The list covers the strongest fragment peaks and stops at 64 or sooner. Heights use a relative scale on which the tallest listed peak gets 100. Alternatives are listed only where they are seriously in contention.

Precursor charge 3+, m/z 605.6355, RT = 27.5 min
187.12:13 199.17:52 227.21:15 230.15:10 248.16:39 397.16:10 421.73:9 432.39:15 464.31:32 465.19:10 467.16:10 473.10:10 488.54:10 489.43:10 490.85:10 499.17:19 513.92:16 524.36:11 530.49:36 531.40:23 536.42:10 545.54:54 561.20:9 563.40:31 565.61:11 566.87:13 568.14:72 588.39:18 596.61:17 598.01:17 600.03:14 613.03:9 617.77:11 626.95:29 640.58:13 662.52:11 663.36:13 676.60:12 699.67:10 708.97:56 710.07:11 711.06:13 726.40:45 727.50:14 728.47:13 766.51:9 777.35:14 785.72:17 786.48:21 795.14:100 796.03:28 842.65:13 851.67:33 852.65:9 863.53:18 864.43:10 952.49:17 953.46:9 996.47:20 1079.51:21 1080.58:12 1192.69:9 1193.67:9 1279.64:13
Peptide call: LLGDHSISEHYVSETK
Probability: 99%
PTMs: none
Formula: C79H123N21O28
Monoisotopic mass: 1813.8846 Da
Error: +0.0 ppm
Matched intensity: 64%
Bonds covered: 12 of 15
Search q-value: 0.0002
Observed mass: 1813.885 Da
Stretches of unproven order: S8-E9, S13-E14, T15-K16
Peaks accounted for:
199.17,a2+
227.21,b2+
230.15,y2-H2O+
248.16,y2+
432.39,y7++
464.31,y4+
465.19,y4+ M+1
530.49,y14+++
536.42,b10-H2O++ or b5+
545.54,b10++
563.40,y5+
568.14,y15+++
626.95,b11++
640.58,y11++
676.60,b12++
708.97,y12++
711.06,b13-H2O++
726.40,y6+
727.50,y6+ M+1
766.51,y13++
795.14,y14++
851.67,y15++
863.53,y7+
864.43,y7+ M+1
952.49,b9+
953.46,b9+ M+1
1079.51,y9+
1080.58,y9+ M+1
1192.69,y10+
1279.64,y11+

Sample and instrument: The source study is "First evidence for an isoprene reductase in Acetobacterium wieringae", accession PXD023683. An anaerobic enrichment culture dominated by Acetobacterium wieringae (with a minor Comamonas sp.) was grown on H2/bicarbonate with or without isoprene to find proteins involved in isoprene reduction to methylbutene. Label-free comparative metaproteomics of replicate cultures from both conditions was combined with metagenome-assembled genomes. Recorded for this sample: organism: enrichment culture (Acetobacterium wieringae and Comamonas sp.); material: cells; medium: H2/bicarbonate minimal medium; treatment: no isoprene; time: 10 days. The digest was prepared with trypsin. Fragmentation was carried out by HCD, with Orbitrap Fusion Lumos as the instrument. The fragment scans are low resolution (about ±0.5 m/z).